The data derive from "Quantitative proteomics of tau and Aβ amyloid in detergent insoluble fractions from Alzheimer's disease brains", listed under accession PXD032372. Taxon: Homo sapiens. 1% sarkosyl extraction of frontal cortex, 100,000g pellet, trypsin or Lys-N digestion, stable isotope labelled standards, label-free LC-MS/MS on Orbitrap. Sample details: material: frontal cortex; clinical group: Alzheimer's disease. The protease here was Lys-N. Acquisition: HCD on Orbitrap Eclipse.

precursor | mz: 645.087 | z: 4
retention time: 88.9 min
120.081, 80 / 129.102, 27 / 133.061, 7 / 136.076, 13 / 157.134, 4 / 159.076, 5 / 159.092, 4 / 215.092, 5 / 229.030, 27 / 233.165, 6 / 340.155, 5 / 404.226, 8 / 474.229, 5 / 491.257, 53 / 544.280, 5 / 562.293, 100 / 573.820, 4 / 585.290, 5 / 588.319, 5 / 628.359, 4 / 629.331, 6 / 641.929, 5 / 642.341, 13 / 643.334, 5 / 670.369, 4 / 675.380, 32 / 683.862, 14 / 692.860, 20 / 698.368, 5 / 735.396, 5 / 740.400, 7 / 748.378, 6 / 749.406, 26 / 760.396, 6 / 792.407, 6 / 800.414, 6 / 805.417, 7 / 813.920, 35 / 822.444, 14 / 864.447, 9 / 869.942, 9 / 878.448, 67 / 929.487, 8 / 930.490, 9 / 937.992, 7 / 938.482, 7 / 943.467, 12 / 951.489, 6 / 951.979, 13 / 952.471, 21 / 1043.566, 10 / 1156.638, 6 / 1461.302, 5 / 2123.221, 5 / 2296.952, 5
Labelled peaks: y3 +TQR = 404.23, y4 +S = 491.26, y5 +A = 562.29, y6 +L = 675.38, y7 +F = 822.44, y8 +E = 951.49, b11 2+ = 642.34, b12 2+ +T = 692.86, b13 2+ +L = 749.41, b14 2+ +E = 813.92, b15 2+ +E = 878.45, b16 2+ +F = 951.98, y4-NH3 = 474.23, y5-H2O = 544.28, y7-NH3 = 805.42, b12-H2O 2+ = 683.86, b13-H2O 2+ = 740.40, b15-NH3 2+ = 869.94, b16-NH3 2+ = 943.47, int AS = 159.08, immonium F = 120.08
Top hit: KNVDTNQDRLVTLEEFLASTQR
Confidence in the match: probable, 90%
Modifications: none
Molecular formula: C109H181N33O39
Source protein: Nucleobindin-1 (NUCB1, Q02818)
Location: 302-323
Organism: Homo sapiens
Observed mass: 2576.319 Da